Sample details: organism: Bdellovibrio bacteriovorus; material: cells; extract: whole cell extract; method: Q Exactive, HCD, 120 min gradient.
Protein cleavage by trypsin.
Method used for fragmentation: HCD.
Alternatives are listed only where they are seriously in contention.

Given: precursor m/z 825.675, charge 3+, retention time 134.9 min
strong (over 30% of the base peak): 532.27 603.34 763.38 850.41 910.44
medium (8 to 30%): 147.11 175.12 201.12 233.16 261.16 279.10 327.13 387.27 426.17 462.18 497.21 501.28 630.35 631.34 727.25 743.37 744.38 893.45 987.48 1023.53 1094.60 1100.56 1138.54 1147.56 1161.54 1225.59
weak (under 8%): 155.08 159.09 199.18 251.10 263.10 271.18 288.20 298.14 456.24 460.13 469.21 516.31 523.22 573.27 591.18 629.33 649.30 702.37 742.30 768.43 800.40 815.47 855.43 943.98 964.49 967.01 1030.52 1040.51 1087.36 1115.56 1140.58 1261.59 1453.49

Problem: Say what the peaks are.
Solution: 175.12 = y1, 233.16 = internal LF-CO, 251.10 = a2, 261.16 = internal LF, 263.10 = internal DF, 271.18 = y2-NH3, 279.10 = b2, 288.20 = y2, 387.27 = y3, 426.17 = b3, 460.13 = internal NDDD, 469.21 = a4, 497.21 = b4, 516.31 = y4, 603.34 = y5, 763.38 = y6, 910.44 = y7, 1023.53 = y8, 1087.36 = b9, 1138.54 = y9, 1225.59 = y10

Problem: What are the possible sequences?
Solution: {"YDFAMNDDDYSDLFC(+57.02)SEVIR": "almost certain, 99%"}

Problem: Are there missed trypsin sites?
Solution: None were missed.

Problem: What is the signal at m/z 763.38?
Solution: m/z 763.38 corresponds to y6, i.e. the last 6 residues (CSEVIR), charge 1+.

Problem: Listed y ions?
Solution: y1, y2, y3, y4, y5, y6, y7, y8, y9 and y10.